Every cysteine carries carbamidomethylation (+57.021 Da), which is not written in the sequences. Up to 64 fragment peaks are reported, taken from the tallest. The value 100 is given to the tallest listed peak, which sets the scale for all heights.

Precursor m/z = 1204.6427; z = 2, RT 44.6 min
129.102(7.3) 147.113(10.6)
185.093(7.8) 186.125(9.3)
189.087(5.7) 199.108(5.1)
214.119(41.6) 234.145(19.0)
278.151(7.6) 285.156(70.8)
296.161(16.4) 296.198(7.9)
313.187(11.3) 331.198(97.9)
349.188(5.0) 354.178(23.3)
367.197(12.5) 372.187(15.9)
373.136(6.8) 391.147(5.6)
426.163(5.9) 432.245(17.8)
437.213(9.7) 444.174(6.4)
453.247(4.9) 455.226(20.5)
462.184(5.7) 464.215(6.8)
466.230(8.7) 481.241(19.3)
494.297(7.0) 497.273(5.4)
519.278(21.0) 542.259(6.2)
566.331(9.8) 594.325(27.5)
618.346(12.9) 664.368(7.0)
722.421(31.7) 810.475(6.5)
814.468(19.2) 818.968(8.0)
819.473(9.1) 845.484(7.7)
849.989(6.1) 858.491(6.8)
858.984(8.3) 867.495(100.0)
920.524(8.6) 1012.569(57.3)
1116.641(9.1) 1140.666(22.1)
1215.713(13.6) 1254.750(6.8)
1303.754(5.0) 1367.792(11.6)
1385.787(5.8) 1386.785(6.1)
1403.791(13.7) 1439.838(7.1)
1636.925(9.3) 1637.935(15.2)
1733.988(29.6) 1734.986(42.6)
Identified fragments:
y1 +K 147.11
y2 +S 234.15
y3 +P 331.20
y4 +T 432.25
y5 +S 519.28
y6 +V 618.35
y8 +PV 814.47
y10 +PT 1012.57
y11 +K 1140.67
y13 +NI 1367.79
y16 +PTA 1636.93
y16++ 818.97
y17 +P 1733.99
y17++ 867.50
b2 +(+43.01)-GI 214.12
b3 +A 285.16
b4 +S 372.19
y1-H2O 129.10
y3-H2O 313.19
y17-H2O++ 858.49
y17-NH3++ 858.98
b4-H2O 354.18
b5-H2O 455.23
b6-H2O 542.26
a2 186.13
internal-PS 185.09
internal-ST 189.09
internal-PT 199.11
internal-PPT-H2O 278.15
internal-PPT 296.16
internal-PVV 296.20
internal-PPTA 367.20
internal-STSD 391.15
internal-PPTAN 481.24
internal-PTPVV 494.30
internal-PTANI 497.27
internal-PPTANI 594.33
y16++ isotope 819.47
y16 isotope 1637.94
y17 isotope 1734.99
Leading candidate: (+43.01)-GIASTSDPPTANIKPTPVVSTPSK 99%
Mods: carbamylation on the N-terminus; Formula: C104H174N28O37; Error: +4.7 ppm; Backbone bonds with an ion: 15 of 23; Protein match: Nucleoprotein TPR (TPR, P12270); Observed mass: 2407.271 Da; Residues whose order the peaks leave open: G1-I2, T5-D7, P9-A11, N12-I13, P15-T16, P17-V18

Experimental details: This one is from Homo sapiens. Recorded for this sample: clinical group: histologically normal; time: adult; material: CD4+ T cells; extract: basic reversed-phase peptide fractionation; method: basic reversed-phase fractionation, LTQ Orbitrap Elite; fraction: 07. Peptides were generated by digestion with trypsin. Fragmentation = HCD.